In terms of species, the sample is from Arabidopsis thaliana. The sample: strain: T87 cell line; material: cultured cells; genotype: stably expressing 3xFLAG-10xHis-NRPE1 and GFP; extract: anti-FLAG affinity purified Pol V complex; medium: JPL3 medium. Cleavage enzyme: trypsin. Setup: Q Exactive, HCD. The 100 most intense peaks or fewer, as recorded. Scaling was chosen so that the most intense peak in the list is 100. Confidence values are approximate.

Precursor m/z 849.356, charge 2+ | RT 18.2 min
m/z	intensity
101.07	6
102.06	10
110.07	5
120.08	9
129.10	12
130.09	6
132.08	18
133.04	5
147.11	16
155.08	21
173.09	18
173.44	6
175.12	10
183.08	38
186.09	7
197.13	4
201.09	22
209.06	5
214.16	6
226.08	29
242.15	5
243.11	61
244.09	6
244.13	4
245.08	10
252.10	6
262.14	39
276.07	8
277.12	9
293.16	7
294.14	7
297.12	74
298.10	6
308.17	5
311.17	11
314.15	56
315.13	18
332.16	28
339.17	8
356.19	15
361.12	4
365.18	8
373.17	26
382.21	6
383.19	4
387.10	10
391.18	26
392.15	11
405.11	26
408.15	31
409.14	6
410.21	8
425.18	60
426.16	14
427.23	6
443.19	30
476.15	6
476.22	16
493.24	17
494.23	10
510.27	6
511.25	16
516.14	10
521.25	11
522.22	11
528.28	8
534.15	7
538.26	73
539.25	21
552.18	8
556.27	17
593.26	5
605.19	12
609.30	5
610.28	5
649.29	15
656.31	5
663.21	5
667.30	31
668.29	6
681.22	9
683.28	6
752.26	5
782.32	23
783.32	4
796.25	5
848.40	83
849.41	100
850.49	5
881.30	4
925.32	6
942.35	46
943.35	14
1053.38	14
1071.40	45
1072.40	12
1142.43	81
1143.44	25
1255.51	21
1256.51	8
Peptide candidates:
1) EANQLAEC[+57.0215]DEFEDK 99%
Modified residues: carbamidomethylation on C8
Monoisotopic mass: 1696.6886 Da
Bond coverage: 12 of 13
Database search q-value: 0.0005
Protein: Heat shock 70 kDa protein 3 (HSP70-3, O65719)
Location: 588-601
Peptide ends: one end was not made by the enzyme
Residues whose order the peaks leave open: E1-A2
Peak assignments: 101.07: imm. Q | 102.06: a(1) | 120.08: imm. F | 129.10: y(1)-H2O | 130.09: y(1)-NH3 | 133.04: imm. C(cam) | 147.11: y(1) | 173.09: a(2) | 183.08: b(2)-H2O | 186.09: int AN | 201.09: b(2) | 214.16: int QL-CO | 242.15: int QL | 243.11: int NQ | 244.13: y(2)-H2O | 245.08: int DE | 262.14: y(2) | 276.07: int C[+57.0215]D | 277.12: int EF | 297.12: b(3)-H2O | 298.10: b(3)-NH3 | 314.15: int ANQ | 315.13: b(3) | 356.19: int NQL | 361.12: int AEC[+57.0215] | 373.17: y(3)-H2O | 387.10: int EC[+57.0215]D-H2O | 391.18: y(3) | 392.15: int DEF | 405.11: int EC[+57.0215]D | 425.18: b(4)-H2O | 426.16: b(4)-NH3 | 427.23: int ANQL | 443.19: b(4) | 476.15: int AEC[+57.0215]D | 528.28: a(5) | 534.15: int EC[+57.0215]DE | 538.26: y(4) | 552.18: int C[+57.0215]DEF | 556.27: b(5) | 609.30: b(6)-H2O | 610.28: b(6)-NH3 | 649.29: y(5)-H2O | 667.30: y(5) | 668.29: y(5) isotope | 683.28: y(11)-H2O 2+ | 782.32: y(6) | 783.32: y(6) isotope | 925.32: y(7)-NH3 | 942.35: y(7) | 943.35: y(7) isotope | 1053.38: y(8)-H2O | 1071.40: y(8) | 1072.40: y(8) isotope | 1142.43: y(9) | 1143.44: y(9) isotope | 1255.51: y(10) | 1256.51: y(10) isotope